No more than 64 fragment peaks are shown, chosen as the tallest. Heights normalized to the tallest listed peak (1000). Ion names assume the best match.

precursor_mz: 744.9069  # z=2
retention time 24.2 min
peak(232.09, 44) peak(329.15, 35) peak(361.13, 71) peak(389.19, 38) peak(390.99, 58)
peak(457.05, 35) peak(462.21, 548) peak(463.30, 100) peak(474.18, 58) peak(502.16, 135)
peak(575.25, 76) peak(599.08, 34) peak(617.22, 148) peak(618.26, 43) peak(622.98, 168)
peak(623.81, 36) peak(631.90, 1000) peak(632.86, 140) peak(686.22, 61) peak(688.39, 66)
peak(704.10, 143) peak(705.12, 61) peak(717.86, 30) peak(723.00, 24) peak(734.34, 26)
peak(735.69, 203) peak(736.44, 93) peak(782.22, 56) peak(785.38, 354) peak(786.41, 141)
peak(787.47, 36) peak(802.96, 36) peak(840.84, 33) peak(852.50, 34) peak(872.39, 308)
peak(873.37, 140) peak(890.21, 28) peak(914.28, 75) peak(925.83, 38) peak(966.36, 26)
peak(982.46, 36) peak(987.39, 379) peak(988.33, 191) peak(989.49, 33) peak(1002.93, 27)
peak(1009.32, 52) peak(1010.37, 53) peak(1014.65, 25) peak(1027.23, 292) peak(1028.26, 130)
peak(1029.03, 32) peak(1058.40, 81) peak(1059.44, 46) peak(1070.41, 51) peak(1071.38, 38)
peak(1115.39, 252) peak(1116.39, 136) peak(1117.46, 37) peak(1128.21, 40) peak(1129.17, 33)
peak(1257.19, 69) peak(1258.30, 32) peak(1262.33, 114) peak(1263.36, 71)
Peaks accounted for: y2 (232.09) | y3 (361.13) | y4 (462.21) | y4 iso1 (463.30) | a5 (474.18) | b5 (502.16) | y5 (575.25) | b6-H2O (599.08) | b6 (617.22) | b6 iso1 (618.26) | y12-H2O 2+ (622.98) | y12 2+ (631.90) | b7-H2O (686.22) | b7 (704.10) | b7 iso1 (705.12) | parent-H2O 2+ (735.69) | y7 (785.38) | y7 iso1 (786.41) | y8 (872.39) | y8 iso1 (873.37) | b9 (914.28) | y9 (987.39) | y9 iso1 (988.33) | b10-H2O (1009.32) | b10 (1027.23) | b10 iso1 (1028.26) | y10 (1058.40) | y10 iso1 (1059.44) | y11 (1115.39) | y11 iso1 (1116.39) | y12 (1262.33) | y12 iso1 (1263.36)
Peptide candidates: {"LLFGADSPLITEGR": "almost certain, 99%"}
Elemental formula: C67H109N17O21
Precursor mass error: +0.6 ppm
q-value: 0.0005
Order not fixed by the main ion series: P8-L9, G13-R14

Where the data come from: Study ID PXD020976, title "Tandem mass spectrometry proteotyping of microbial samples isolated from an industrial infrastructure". Digestion was done with trypsin. Measured on LTQ Orbitrap. Expect fragment mass errors of up to 0.5 m/z.